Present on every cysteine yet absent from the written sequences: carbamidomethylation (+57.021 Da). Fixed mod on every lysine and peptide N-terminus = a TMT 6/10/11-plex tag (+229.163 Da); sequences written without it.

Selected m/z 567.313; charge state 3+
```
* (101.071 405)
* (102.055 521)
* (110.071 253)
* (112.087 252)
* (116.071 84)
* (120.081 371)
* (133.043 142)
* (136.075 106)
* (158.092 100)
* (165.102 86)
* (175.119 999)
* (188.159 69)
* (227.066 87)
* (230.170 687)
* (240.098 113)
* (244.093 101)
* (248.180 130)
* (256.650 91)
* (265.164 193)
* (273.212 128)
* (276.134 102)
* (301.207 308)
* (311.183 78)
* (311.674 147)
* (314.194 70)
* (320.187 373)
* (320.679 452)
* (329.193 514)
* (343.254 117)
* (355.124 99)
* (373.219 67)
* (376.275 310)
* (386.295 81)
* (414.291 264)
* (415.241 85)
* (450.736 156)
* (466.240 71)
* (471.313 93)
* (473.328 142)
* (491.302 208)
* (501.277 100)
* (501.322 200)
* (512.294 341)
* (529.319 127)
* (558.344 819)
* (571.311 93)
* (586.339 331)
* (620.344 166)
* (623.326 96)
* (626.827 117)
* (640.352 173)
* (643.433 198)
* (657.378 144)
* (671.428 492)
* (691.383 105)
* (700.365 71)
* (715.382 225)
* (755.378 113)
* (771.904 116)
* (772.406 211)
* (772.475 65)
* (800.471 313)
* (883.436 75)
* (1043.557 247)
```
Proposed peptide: AISGLEQDQPTRR
Estimated confidence: 0.99
Competing matches: none
Formula: C68[13C]4H123N22[15N]O24 | Bond coverage: 10 of 12 | Precursor neutral mass: 1698.917 Da | Stretches of unproven order: P10-R12
Ion assignments: 175.119 -> y(1), 558.344 -> b(4), 230.170 -> whole tag, 102.055 -> immonium E, 329.193 -> y(5)++, 671.428 -> b(5), 320.679 -> y(5)-NH3++, 101.071 -> immonium Q, 320.187 -> y(5)-H2O++, 512.294 -> y(4)-NH3, 800.471 -> b(6), 301.207 -> b(1), 414.291 -> b(2), 112.087 -> immonium R-NH3, 1043.557 -> b(8), 772.406 -> y(6), 501.322 -> b(3), 643.433 -> a(5), 265.164 -> y(4)++, 640.352 -> y(5)-NH3, 450.736 -> y(7)++, 657.378 -> y(5), 473.328 -> a(3), 273.212 -> a(1), 529.319 -> y(4), 755.378 -> y(6)-NH3, 244.093 -> internal QD, 158.092 -> y(1)-NH3, 256.650 -> y(4)-NH3++, 415.241 -> y(3)-NH3, 386.295 -> a(2), 883.436 -> y(7)-NH3, 700.365 -> y(12)++, 314.194 -> y(2)-NH3, 772.475 -> a(6)

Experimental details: The sample derives from Mus musculus. Sample conditions: material: primary lung fibroblasts; tmt channels: control, hypoosmotic, hyperosmotic, low temperature, high temperature (duplicates) mixed in one run. The digestion used trypsin. The fragmentation method was HCD, and the measurements were made on Q Exactive.